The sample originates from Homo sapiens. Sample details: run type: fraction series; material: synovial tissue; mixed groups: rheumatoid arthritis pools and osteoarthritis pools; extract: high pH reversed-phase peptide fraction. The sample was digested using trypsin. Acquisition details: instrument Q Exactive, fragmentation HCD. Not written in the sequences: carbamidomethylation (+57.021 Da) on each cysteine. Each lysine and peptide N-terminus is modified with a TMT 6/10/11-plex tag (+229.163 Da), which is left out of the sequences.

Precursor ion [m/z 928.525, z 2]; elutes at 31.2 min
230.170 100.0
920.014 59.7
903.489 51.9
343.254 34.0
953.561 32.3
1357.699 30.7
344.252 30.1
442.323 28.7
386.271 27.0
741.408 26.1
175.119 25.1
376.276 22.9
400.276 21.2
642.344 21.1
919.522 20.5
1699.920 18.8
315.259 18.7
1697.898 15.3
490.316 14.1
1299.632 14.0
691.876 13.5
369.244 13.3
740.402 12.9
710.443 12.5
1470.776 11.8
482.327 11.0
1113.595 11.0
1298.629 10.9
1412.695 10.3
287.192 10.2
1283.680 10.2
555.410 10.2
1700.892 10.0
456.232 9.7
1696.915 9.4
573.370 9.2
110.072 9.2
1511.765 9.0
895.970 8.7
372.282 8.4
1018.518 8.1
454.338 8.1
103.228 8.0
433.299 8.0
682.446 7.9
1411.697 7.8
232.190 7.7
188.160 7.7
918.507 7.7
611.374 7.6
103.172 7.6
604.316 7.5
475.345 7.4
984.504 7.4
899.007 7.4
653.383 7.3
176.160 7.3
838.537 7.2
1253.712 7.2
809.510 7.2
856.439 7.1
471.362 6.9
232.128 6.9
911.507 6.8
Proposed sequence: RIPIEDGSGEVVLSR, confident, 99%
Modifications: only the fixed ones; Formula: C77[13C]4H139N22[15N]O26; Calculated monoisotopic mass: 1855.0366 Da; Bonds covered: 8 of 14; Source protein: Complement C3 (C3, P01024); Species: Homo sapiens; Order taken from the database: P3-E5, G7-E10, L13-S14
Ions assigned:
intact tag	230.170
parent-NH3^2	920.014
y9	903.489
b6	953.561
y13	1357.699
b1	386.271
b12^2	741.408
y1	175.119
b10^2	642.344
parent-H2O^2	919.522
b11^2	691.876
y14	1470.776
b2-NH3	482.327
b10	1283.680
y5	573.370
y10	1018.518
b5	838.537
a2	471.362